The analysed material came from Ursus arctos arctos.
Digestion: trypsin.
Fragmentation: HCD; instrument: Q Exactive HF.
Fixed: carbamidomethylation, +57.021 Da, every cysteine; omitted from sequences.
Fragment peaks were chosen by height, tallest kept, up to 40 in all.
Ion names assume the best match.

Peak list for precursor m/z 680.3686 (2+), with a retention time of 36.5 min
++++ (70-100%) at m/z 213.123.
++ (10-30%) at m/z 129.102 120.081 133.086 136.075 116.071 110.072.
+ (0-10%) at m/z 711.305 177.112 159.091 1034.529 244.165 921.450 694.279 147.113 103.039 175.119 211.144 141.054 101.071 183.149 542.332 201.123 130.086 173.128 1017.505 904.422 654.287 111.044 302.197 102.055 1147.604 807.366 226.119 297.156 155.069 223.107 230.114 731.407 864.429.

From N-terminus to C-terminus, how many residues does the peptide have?
Peptide length = 13 residues.

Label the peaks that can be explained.
213.123,y2
116.071,y1
711.305,b7
1034.529,b10
921.450,b9
694.279,b7-NH3
211.144,PL internal
101.071,imm(Q)
183.149,PL-CO internal
1017.505,b10-NH3
904.422,b9-NH3
654.287,PAQQDN internal
1147.604,b11
226.119,b3
297.156,PAQ internal

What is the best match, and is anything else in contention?
1. GPAQQDNPLILPP: confident

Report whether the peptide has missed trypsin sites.
Missed cleavages: none.

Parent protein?
Fetuin B (FETUB, A0A452RLE8, Ursus americanus), residues 374 to 386; number of other genes with the same peptide: 1.